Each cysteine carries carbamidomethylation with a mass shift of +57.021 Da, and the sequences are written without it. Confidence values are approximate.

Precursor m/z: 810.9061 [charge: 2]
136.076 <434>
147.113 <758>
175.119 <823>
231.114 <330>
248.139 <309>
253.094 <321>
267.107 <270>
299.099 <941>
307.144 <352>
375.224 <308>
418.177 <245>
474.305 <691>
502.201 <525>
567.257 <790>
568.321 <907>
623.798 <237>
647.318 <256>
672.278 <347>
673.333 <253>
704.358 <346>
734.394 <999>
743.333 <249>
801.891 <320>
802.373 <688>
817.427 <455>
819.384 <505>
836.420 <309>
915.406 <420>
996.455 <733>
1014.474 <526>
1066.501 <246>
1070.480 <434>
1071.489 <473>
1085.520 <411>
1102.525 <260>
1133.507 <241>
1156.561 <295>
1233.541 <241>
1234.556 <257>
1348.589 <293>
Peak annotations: y1 at 147.113 | y3 at 375.224 | b10^2 at 567.257 | b11^2 at 623.798 | y11^2 at 647.318 | b12^2 at 673.333 | b9 at 996.455 | y9 at 1085.520 | b10 at 1133.507 | y10 at 1156.561
Match: VLDHAMEAEHLVEK [confident]
Precursor mass error: -0.1 ppm
Bond coverage: 8 of 13
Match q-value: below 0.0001
Protein match: Spectrin beta chain (Sptbn2, Q68FG2)
Organism: Mus musculus
Neutral mass: 1619.798 Da
Order not fixed by the main ion series: V1-D3, M6-E9

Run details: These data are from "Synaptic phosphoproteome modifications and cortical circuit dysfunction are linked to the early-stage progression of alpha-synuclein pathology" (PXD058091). The sample comes from Mus musculus. The sample: strain: C57; material: sensorimotor cortex homogenate; treatment: alpha-synuclein preformed fibrils; time: 3 months post-injection; extract: phosphopeptide enrichment (PolyMAC). Proteins were cut into peptides with trypsin. These are HCD spectra acquired on Orbitrap Fusion Lumos.